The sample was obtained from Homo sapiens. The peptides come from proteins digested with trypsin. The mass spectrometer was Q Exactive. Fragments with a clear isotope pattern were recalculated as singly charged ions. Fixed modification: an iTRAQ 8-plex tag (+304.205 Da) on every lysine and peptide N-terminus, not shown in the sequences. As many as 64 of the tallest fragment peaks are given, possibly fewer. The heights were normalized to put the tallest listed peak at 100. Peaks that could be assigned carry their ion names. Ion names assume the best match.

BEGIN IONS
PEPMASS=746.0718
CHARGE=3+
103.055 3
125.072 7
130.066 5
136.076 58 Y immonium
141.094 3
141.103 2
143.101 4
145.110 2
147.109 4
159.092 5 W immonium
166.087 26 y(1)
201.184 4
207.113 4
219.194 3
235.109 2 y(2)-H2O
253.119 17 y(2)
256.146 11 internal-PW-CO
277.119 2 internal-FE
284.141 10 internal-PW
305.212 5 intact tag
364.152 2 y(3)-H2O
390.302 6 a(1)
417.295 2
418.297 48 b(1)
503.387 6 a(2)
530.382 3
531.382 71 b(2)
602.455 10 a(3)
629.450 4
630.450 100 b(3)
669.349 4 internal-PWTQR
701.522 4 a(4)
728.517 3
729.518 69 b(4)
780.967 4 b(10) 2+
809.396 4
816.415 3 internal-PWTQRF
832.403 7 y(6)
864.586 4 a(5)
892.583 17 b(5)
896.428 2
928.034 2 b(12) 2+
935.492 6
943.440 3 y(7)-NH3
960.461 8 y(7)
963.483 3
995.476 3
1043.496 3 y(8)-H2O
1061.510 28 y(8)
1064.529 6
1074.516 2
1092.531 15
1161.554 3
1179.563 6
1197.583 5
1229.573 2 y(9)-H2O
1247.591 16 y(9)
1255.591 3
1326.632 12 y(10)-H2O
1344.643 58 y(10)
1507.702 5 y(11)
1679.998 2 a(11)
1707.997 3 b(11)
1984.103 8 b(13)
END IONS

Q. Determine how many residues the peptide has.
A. 15 amino acid residues.

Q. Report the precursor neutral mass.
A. 2235.194 Da, where the mass equals 3 times (m/z − 1.00728).

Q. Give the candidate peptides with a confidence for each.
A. LLVVYPWTQRFFESF (0.99)

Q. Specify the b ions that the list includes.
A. b1, b2, b3, b4, b5, b10, b11, b12 and b13.